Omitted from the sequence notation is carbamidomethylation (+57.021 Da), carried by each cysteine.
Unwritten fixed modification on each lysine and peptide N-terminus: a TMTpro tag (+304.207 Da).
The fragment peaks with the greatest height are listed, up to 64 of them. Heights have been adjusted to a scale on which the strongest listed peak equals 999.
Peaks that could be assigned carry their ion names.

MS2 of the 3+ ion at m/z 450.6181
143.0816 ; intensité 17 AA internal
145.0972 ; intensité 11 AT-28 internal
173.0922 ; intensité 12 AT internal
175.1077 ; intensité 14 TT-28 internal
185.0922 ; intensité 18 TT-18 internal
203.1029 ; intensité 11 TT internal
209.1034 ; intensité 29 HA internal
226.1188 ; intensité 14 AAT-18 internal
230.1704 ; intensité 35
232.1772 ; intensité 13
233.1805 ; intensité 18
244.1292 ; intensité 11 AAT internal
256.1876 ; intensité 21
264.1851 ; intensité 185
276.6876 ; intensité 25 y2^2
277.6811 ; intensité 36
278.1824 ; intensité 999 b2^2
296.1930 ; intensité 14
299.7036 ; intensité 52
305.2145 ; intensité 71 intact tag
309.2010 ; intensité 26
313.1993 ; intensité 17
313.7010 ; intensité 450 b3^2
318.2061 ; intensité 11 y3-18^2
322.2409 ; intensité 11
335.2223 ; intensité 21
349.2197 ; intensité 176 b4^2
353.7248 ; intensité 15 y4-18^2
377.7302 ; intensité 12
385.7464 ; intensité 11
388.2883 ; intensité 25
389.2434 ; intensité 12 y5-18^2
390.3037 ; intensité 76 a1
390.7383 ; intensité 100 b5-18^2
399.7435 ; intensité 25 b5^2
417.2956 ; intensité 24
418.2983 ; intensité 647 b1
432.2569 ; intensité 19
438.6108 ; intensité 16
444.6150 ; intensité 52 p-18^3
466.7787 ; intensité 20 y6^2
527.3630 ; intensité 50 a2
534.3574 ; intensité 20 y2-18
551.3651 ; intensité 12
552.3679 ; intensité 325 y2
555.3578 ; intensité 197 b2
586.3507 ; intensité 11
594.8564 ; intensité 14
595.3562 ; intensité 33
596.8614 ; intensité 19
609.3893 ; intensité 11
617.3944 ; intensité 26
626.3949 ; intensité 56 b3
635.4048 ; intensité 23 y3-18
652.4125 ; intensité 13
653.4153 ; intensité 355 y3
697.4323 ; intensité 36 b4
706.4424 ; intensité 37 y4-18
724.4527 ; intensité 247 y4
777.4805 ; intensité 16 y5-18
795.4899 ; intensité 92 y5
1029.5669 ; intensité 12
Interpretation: LHAATTK
How sure: 95%
Other candidates: none found
Formula: C48[13C]14H106N12[15N]4O16; Share of listed intensity explained: 86%; Backbone bonds with an ion: 5 of 6; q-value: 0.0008; Taxon: Mus musculus; Stretches of unproven order: T6-K7

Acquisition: This one is from Mus musculus. Conditions of this sample: extract: streptavidin-enriched biotinylated proteins; fraction: fraction 9. Digestion was done with trypsin. Fragmentation = HCD.